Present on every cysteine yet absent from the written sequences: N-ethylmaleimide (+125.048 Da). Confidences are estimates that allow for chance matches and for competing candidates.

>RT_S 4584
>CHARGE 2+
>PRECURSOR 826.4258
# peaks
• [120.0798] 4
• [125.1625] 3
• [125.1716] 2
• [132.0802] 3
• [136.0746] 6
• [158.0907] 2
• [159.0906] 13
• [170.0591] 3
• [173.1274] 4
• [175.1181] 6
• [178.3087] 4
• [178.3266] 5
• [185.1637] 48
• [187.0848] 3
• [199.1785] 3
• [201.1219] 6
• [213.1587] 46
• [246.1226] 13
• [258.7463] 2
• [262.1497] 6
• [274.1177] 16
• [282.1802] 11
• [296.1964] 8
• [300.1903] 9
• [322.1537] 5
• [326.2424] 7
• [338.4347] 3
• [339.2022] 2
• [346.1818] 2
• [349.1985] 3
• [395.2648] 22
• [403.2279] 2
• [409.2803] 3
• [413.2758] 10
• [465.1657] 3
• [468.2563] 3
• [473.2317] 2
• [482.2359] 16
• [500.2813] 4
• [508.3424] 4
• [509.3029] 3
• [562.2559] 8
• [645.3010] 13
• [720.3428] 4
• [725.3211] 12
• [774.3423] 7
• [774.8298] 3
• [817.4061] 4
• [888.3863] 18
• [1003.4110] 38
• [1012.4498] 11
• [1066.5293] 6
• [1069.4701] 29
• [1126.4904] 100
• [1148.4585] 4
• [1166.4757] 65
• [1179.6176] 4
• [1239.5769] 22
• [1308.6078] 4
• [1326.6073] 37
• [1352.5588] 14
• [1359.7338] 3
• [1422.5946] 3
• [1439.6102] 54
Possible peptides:
1. VLLSIGGWTYSENGR: 99%
Mods: none
Molecular formula: C74H114N20O23
Precursor error: +0.3 ppm
Backbone bonds with an ion: 10 of 14
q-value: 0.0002
Order not fixed by the main ion series: V1-L2, W8-T9, S11-E12, N13-G14
What each peak is:
| m/z | ion |
|---|---|
| 1126.4904 | y10 |
| 185.1637 | a2 |
| 213.1587 | b2 |
| 1326.6073 | y12 |
| 1069.4701 | y9 |
| 395.2648 | b4-H2O |
| 1239.5769 | y11 |
| 159.0906 | immonium W |
| 725.3211 | y6 |
| 1012.4498 | y8 |
| 413.2758 | b4 |
| 562.2559 | y5 |
| 326.2424 | b3 |
| 175.1181 | y1 |
| 136.0746 | immonium Y |
| 201.1219 | internal LS |
| 173.1274 | internal LS-CO |
| 508.3424 | b5-H2O |
| 720.3428 | y13^2 |
| 1308.6078 | y12-H2O |
| 158.0907 | y1-NH3 |
| 346.1818 | y3 |
Apparently also in the isolation window: LVSWYDNEYGYSR/2 at m/z 826.37, with y2 262.1497, b3 300.1903, y4 482.2359, y5 645.3010, y6 774.3423, y7 888.3863, y8 1003.4110, y9 1166.4757, y10 1352.5588

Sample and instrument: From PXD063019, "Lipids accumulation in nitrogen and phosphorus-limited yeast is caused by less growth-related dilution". Species listed for the study: Yarrowia lipolytica and Rhodotorula toruloides. The sample: strain: IFO0880; material: cells; method: label-free data-dependent acquisition, Orbitrap Fusion Lumos. The protease used was trypsin. Dissociation method: HCD.